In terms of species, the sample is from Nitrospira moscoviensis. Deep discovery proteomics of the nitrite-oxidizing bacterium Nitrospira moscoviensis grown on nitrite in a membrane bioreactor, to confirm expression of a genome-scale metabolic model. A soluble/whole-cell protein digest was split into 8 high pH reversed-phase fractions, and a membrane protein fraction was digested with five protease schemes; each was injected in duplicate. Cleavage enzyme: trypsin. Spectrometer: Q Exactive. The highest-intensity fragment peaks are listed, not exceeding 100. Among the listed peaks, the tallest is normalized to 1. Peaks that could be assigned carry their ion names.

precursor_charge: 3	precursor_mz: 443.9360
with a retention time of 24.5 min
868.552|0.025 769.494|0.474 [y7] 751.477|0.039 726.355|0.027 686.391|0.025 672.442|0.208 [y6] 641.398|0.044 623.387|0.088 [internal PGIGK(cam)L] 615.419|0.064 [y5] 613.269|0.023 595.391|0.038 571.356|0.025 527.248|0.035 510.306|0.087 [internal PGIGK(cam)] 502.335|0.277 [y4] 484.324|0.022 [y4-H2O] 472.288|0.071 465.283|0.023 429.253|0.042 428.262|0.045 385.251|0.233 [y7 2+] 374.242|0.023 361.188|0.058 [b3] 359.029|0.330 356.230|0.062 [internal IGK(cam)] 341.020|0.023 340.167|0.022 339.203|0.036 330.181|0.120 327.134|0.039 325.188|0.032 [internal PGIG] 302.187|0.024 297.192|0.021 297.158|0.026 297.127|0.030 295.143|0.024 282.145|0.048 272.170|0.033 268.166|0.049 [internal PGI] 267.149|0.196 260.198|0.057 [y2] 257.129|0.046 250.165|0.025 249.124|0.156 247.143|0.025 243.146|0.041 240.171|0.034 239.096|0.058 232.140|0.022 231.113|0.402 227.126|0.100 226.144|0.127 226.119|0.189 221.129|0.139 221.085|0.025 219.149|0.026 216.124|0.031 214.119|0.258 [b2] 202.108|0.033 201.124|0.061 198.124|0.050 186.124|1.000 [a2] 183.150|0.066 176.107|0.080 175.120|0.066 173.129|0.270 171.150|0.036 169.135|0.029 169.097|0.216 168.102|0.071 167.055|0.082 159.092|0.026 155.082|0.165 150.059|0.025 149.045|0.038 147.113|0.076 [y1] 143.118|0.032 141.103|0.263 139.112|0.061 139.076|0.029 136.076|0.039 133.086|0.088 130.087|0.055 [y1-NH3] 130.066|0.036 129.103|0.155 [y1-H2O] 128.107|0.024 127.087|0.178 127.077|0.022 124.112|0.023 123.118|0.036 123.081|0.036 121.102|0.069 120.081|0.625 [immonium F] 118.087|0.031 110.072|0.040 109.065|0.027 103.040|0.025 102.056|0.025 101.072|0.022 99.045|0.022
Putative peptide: NVFTVPGIGK(cam)LK
Confidence in the match: 75%